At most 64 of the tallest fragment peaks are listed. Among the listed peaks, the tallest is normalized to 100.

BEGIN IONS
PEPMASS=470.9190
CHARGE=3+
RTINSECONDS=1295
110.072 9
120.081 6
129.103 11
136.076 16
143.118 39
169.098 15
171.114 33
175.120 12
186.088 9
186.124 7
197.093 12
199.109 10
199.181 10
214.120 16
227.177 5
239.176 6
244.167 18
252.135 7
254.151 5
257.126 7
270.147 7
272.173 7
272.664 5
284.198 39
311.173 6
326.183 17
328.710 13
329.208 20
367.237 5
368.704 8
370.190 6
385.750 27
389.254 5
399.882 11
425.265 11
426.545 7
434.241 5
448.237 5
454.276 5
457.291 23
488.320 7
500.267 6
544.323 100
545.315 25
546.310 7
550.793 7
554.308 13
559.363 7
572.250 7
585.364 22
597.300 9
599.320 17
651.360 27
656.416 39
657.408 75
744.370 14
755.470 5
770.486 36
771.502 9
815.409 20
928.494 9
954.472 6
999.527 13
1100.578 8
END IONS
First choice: VNPTALAFSHEPK
Probability correct: 99%
Molecular formula: C64H99N17O19; Share of listed intensity explained: 20%; Backbone bonds with an ion: 8 of 12; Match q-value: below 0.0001; Species: Nitratidesulfovibrio vulgaris
Marked peaks: H immonium (110.072); F immonium (120.081); y1-18 (129.103); a2 (186.124); b2-17 (197.093); b2 (214.120); y2 (244.167); b3 (311.173); y11^3 (399.882); y9^2 (500.267); y10^2 (550.793); y5 (597.300); y11^2 (599.320); y6 (744.370); y7 (815.409); y8 (928.494); y9 (999.527); y10 (1100.578)

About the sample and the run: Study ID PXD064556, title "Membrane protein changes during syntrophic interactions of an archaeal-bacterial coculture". The study's record names Nitratidesulfovibrio vulgaris str. Hildenborough and Methanococcus maripaludis S2. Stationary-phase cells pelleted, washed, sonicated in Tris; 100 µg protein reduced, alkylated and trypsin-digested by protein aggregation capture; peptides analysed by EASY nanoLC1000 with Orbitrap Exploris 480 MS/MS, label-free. Recorded for this sample: material: whole cells; medium: CCMA medium, anaerobic, 37 °C; time: stationary phase. Protein digestion was performed with trypsin. Fragment spectra were generated by HCD and measured on Orbitrap Exploris 480.